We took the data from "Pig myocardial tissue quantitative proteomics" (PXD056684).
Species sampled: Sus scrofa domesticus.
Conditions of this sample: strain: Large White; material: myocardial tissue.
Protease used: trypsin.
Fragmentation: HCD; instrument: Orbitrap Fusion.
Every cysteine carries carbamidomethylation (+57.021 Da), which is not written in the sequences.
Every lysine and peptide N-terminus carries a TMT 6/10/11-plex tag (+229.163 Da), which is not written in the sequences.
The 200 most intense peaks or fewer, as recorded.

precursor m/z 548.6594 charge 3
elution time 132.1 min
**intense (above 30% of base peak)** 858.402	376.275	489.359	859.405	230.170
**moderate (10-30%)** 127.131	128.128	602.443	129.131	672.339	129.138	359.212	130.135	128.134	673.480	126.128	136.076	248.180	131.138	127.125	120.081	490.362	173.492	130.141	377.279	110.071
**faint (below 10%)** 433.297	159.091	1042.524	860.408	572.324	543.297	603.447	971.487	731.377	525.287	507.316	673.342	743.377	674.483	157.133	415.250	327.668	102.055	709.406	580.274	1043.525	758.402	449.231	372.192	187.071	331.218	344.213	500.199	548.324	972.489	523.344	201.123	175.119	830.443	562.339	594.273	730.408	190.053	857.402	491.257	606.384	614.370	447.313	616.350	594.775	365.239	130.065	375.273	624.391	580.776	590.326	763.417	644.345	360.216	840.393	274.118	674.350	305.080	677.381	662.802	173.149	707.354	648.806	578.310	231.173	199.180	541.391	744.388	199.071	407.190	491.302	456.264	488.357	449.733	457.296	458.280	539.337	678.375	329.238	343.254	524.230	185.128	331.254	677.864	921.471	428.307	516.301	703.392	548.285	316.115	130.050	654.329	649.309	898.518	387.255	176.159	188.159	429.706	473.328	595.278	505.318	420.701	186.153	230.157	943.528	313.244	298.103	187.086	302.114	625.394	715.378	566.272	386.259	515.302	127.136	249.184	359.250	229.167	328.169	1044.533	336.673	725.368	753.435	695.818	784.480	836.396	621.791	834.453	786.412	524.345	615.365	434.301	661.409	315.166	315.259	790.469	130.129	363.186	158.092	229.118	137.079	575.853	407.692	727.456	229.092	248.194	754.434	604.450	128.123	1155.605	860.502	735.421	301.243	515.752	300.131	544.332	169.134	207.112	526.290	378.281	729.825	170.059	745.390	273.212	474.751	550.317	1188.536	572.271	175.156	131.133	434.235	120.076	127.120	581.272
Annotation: 102.055 -> E immonium | 126.128 -> tag reporter | 127.120 -> tag reporter | 127.125 -> tag reporter | 127.131 -> tag reporter | 127.136 -> tag reporter | 128.123 -> tag reporter | 128.128 -> tag reporter | 128.134 -> tag reporter | 129.131 -> tag reporter | 129.138 -> tag reporter | 130.129 -> tag reporter | 130.135 -> tag reporter | 130.141 -> tag reporter | 131.133 -> tag reporter | 131.138 -> tag reporter | 157.133 -> internal-IA-CO | 185.128 -> internal-IA | 187.071 -> internal-AD | 201.123 -> internal-DI-CO | 229.118 -> internal-DI | 230.170 -> whole tag | 231.173 -> whole tag M+1 | 298.103 -> internal-EAD-H2O | 316.115 -> internal-EAD | 331.218 -> a1 | 359.212 -> b1 | 359.250 -> y1-NH3 | 360.216 -> b1 M+1 | 376.275 -> y1 | 377.279 -> y1 M+1 | 378.281 -> y1 M+2 | 456.264 -> b2 | 489.359 -> y2 | 490.362 -> y2 M+1 | 500.199 -> internal-PSEAD | 515.302 -> a3 | 525.287 -> b3-H2O | 526.290 -> b3-H2O M+1 | 543.297 -> b3 | 602.443 -> y3 | 603.447 -> y3 M+1 | 604.450 -> y3 M+2 | 644.345 -> a4 | 654.329 -> b4-H2O | 672.339 -> b4 | 673.342 -> b4 M+1 | 673.480 -> y4 | 674.350 -> b4 M+2 | 674.483 -> y4 M+1 | 715.378 -> a5 | 725.368 -> b5-H2O | 743.377 -> b5 | 840.393 -> b6-H2O | 858.402 -> b6 | 859.405 -> b6 M+1 | 860.408 -> b6 M+2 | 971.487 -> b7 | 972.489 -> b7 M+1 | 1042.524 -> b8 | 1043.525 -> b8 M+1 | 1044.533 -> b8 M+2 | 1155.605 -> b9
Proposed sequence: EPSEADIALLK
Reliability: very strong, 99%
Other contenders: none in contention
Calculated mass: 1642.9547 Da | Precursor error: +1.0 ppm | Intensity explained: 68%